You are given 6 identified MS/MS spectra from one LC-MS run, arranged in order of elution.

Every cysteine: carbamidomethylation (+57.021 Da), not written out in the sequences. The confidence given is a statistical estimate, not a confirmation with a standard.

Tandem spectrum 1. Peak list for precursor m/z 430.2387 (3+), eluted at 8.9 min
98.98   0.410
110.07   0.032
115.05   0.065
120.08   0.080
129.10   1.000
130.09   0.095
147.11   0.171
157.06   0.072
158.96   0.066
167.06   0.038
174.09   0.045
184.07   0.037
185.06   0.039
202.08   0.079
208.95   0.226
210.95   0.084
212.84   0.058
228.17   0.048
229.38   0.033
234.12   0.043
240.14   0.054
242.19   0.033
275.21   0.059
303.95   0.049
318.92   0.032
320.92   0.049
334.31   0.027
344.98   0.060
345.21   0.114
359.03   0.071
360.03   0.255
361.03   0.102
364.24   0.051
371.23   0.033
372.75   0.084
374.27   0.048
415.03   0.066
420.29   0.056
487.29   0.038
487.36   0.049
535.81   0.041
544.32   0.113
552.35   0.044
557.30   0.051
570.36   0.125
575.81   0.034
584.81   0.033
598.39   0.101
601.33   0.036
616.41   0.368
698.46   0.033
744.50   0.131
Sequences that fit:
1. SNNFQKPKPTK [99%]
Peaks accounted for: 129.10 -> y1-H2O; 147.11 -> y1; 570.36 -> y5; 345.21 -> y3; 544.32 -> y9²⁺; 130.09 -> y1-NH3; 120.08 -> imm(F); 202.08 -> b2; 174.09 -> a2; 552.35 -> y5-H2O; 185.06 -> b2-NH3; 487.29 -> y8²⁺; 184.07 -> b2-H2O; 601.33 -> y10²⁺; 698.46 -> y6

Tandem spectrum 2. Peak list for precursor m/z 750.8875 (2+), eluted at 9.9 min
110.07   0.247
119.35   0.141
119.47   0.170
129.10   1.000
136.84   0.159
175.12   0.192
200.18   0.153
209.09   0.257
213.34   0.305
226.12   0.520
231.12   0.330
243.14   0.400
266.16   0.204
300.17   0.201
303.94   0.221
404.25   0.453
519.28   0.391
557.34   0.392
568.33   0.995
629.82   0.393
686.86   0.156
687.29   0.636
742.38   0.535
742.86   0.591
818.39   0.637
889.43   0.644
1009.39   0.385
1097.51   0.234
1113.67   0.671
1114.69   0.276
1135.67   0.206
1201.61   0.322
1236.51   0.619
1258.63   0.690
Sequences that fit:
1. NKGPSKAPSDDGSLK [90%]
Peaks accounted for: 129.10 -> y1-H2O; 1258.63 -> y13; 889.43 -> y9; 818.39 -> y8; 742.38 -> p-NH3²⁺; 226.12 -> b2-NH3; 404.25 -> y4; 243.14 -> b2; 629.82 -> y13²⁺; 519.28 -> y5; 1201.61 -> y12; 1097.51 -> b11; 300.17 -> b3

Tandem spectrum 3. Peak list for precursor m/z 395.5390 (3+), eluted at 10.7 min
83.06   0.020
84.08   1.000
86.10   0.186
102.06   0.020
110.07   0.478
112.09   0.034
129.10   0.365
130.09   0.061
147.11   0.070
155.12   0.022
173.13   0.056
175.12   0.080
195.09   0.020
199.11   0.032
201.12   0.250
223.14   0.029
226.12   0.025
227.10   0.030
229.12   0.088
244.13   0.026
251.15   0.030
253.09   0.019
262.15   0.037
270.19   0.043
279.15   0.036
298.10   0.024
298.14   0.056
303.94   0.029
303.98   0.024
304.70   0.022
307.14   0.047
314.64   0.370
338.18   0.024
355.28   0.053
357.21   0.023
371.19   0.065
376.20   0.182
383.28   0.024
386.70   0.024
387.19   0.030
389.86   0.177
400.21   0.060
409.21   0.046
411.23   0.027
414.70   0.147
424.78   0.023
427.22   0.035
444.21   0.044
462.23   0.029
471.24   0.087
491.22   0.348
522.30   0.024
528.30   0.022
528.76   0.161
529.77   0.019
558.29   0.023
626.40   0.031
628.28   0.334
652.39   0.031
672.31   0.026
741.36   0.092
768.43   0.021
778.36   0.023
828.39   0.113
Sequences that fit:
1. KDLSIHDNSR [99%]
Peaks accounted for: 84.08 -> imm(K-NH3); 110.07 -> imm(H); 314.64 -> y5²⁺; 491.22 -> y4; 628.28 -> y5; 201.12 -> internal-LS; 86.10 -> imm(L/I); 376.20 -> y3; 389.86 -> p-NH3³⁺; 528.76 -> y9²⁺; 414.70 -> y7²⁺; 828.39 -> y7; 741.36 -> y6; 229.12 -> internal-DL; 471.24 -> y8²⁺; 175.12 -> y1; 371.19 -> y6²⁺; 173.13 -> internal-LS-CO; 262.15 -> y2; 427.22 -> b4-NH3; 112.09 -> imm(R-NH3); 251.15 -> internal-IH; 227.10 -> b2-NH3; 462.23 -> b8²⁺; 244.13 -> b2; 226.12 -> b2-H2O; 338.18 -> internal-SIH; 357.21 -> b3; 253.09 -> internal-HD

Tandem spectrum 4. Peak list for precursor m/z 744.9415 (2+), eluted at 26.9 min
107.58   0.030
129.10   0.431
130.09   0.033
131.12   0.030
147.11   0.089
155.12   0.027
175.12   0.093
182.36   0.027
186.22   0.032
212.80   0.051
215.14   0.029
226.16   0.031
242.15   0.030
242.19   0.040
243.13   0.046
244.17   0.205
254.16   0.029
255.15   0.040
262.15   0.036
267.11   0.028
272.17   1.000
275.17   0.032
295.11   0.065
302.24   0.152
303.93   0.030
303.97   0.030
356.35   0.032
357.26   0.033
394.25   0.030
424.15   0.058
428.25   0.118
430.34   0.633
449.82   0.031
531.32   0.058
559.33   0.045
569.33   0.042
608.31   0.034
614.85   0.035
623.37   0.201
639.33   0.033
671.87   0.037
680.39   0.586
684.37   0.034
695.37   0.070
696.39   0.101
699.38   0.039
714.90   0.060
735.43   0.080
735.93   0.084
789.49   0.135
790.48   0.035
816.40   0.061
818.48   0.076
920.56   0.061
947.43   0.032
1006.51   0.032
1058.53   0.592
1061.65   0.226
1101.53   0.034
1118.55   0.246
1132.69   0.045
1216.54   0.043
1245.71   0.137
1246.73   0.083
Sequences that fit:
1. KVEAPPAKVPEVPK [90%]
Peaks accounted for: 129.10 -> y1-H2O; 1061.65 -> y10; 244.17 -> y2; 623.37 -> b12²⁺; 1245.71 -> b12; 428.25 -> b4; 147.11 -> y1; 735.93 -> p-H2O²⁺; 920.56 -> b9; 531.32 -> y10²⁺; 1132.69 -> y11; 569.33 -> y5; 614.85 -> b12-NH3²⁺; 130.09 -> y1-NH3; 226.16 -> y2-H2O

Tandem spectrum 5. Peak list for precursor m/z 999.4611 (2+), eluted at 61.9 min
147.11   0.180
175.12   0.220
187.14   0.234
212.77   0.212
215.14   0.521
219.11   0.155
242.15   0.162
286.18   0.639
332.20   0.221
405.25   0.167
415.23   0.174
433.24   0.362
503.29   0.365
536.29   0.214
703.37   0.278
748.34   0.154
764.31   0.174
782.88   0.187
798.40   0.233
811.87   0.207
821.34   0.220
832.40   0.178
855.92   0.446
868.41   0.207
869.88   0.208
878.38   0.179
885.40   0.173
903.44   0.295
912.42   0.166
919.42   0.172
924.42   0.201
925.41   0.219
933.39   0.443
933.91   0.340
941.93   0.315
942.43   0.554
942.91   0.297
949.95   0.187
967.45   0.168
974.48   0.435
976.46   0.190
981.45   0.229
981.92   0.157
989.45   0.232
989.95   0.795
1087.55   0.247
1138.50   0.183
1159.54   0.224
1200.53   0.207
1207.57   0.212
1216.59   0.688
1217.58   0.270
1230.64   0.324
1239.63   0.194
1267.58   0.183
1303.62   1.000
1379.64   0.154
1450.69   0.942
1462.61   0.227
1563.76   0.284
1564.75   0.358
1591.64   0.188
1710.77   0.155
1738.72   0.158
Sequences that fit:
1. DGDKNNDGRIDFDEFLK [90%]
Peaks accounted for: 1450.69 -> y12-H2O; 855.92 -> y14²⁺; 1564.75 -> y13-H2O; 798.40 -> y6; 1462.61 -> b13; 869.88 -> b15²⁺; 1200.53 -> b11; 1239.63 -> y10; 1591.64 -> b14; 782.88 -> y13-H2O²⁺; 147.11 -> y1; 1738.72 -> b15

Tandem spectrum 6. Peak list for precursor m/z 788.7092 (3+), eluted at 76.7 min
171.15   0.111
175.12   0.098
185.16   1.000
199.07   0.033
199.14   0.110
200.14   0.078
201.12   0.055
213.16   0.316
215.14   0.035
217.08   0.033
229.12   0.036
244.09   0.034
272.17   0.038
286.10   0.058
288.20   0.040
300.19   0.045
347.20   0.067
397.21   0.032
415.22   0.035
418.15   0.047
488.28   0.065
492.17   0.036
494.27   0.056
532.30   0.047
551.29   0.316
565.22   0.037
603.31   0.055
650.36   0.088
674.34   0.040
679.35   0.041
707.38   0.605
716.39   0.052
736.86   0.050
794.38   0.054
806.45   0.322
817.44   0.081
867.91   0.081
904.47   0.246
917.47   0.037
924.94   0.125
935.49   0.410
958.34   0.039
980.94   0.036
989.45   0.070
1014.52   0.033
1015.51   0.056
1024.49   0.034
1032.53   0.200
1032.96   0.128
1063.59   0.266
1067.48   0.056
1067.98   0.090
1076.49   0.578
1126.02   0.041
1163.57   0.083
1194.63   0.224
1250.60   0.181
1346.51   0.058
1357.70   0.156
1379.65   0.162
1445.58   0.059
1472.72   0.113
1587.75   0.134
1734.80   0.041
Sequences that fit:
1. LVSSENFDDYMKEVGVGFATR [99%]
Peaks accounted for: 185.16 -> a2; 707.38 -> y7; 1076.49 -> y19²⁺; 935.49 -> y9; 806.45 -> y8; 213.16 -> b2; 551.29 -> y5; 1063.59 -> y10; 1194.63 -> y11; 1357.70 -> y12; 1587.75 -> y14; 1032.96 -> y18²⁺; 924.94 -> y16²⁺; 1472.72 -> y13; 175.12 -> y1; 1067.98 -> y19-NH3²⁺; 650.36 -> y6; 867.91 -> y15²⁺; 989.45 -> y17²⁺; 347.20 -> y3; 494.27 -> y4; 1067.48 -> y19-H2O²⁺; 201.12 -> internal-EV-CO; 794.38 -> y14²⁺; 736.86 -> y13²⁺; 418.15 -> internal-SSEN; 532.30 -> y10²⁺; 300.19 -> b3; 679.35 -> y12²⁺; 1734.80 -> y15; 1126.02 -> y20²⁺; 229.12 -> internal-EV; 980.94 -> y17-NH3²⁺; 492.17 -> internal-NFDD; 244.09 -> internal-EN; 217.08 -> internal-SE; 199.07 -> internal-SE-H2O
Probable co-eluting peptide: VVESMQSTLDAEIR, 2+, precursor 789.40. Ions: 199.14 -> b2; 288.20 -> y2; 415.22 -> b4; 488.28 -> y4; 603.31 -> y5; 716.39 -> y6; 817.44 -> y7; 904.47 -> y8; 1032.53 -> y9; 1163.57 -> y10; 1250.60 -> y11; 1379.65 -> y12

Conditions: Taxonomy: Mus musculus. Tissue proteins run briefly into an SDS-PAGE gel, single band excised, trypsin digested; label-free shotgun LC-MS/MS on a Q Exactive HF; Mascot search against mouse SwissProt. Protein cleavage by trypsin. The mass spectrometer used was Q Exactive HF, with HCD as the fragmentation method.